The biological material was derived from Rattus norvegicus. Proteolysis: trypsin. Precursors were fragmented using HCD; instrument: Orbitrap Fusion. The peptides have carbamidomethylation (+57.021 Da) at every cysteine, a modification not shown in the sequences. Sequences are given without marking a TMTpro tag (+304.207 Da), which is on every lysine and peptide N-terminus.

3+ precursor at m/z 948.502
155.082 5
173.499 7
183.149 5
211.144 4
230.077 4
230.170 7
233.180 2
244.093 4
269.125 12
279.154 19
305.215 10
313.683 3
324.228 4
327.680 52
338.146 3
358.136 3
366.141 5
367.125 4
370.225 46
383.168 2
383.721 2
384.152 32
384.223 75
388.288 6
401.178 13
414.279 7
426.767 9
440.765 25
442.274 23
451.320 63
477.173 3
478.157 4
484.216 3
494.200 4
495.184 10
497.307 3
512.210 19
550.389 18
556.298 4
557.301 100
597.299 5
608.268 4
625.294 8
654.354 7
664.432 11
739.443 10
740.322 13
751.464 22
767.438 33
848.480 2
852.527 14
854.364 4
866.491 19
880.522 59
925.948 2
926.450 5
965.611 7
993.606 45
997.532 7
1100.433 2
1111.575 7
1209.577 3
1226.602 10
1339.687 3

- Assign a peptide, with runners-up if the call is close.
  HDPLLIPGNDQIDNMDSNVK, 0.99

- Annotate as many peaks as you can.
  internal PG at 155.082, internal PL-CO at 183.149, internal PL at 211.144, internal ND at 230.077, internal DQ at 244.093, internal PGN at 269.125, b2²⁺ at 279.154, tag ion at 305.215, internal PLL at 324.228, b3²⁺ at 327.680, internal NDQ at 358.136, internal PGND at 384.152, b4²⁺ at 384.223, a1 at 414.279, b5²⁺ at 440.765, b1 at 442.274, y1 at 451.320, b6²⁺ at 497.307, internal PGNDQ at 512.210, y2 at 550.389, b2 at 557.301, internal PGNDQI at 625.294, b3 at 654.354, y3 at 664.432, a4 at 739.443, y4 at 751.464, b4 at 767.438, y5-H2O at 848.480, a5 at 852.527, y5 at 866.491, b5 at 880.522, y14²⁺ at 925.948, y14²⁺+i at 926.450, a6 at 965.611, b6 at 993.606, y6 at 997.532, y7 at 1111.575, y8-NH3 at 1209.577, y8 at 1226.602, y9 at 1339.687

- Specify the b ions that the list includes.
  b1, b2, b3, b4, b5 and b6.

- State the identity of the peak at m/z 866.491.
  At m/z 866.491 the ion is y5, which denotes the last 5 residues (DSNVK), charge 1+.

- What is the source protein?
  Calcium-activated potassium channel subunit alpha-1 (Kcnma1, Q62976), residues 735 to 754.

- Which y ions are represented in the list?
  y1, y2, y3, y4, y5, y6, y7, y8, y9 and y14.